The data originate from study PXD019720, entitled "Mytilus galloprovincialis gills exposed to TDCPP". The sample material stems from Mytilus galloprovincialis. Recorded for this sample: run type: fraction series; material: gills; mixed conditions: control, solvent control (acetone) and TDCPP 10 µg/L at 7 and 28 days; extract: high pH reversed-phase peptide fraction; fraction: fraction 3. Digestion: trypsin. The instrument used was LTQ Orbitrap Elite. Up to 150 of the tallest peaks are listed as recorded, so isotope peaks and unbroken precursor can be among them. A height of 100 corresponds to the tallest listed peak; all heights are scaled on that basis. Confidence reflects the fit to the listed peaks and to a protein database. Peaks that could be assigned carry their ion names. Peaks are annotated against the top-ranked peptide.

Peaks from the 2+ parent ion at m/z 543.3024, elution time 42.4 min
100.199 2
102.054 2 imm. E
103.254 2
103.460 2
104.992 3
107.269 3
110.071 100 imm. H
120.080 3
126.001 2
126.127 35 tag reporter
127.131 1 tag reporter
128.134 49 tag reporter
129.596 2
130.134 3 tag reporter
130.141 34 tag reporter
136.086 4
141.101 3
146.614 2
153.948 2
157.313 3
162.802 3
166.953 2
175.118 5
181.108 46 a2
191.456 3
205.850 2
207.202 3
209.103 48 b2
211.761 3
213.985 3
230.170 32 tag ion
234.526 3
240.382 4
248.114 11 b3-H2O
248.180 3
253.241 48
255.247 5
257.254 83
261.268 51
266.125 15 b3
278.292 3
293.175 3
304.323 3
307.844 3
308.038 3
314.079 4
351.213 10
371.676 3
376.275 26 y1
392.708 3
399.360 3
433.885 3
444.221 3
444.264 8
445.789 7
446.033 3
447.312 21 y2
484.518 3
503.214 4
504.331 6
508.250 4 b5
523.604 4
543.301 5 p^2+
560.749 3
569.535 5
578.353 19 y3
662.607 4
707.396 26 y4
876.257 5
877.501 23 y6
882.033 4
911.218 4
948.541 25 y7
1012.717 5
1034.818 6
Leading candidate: HAGIEMAK[TMT6plex] 0.99
Modifications: a TMT 6/10/11-plex tag on K8; Formula: C44[13C]4H81N12[15N]O13S; Calculated mass: 1084.5902 Da; Precursor error: +0.0 ppm; Explained intensity: 59%; Bond coverage: 7 of 7; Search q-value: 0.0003; Source protein: Uncharacterized protein (MGAL_10B083169, A0A8B6CU91); Protein positions: 76-83; Species: Mytilus galloprovincialis; Precursor neutral mass: 1084.590 Da; Residues whose order the peaks leave open: none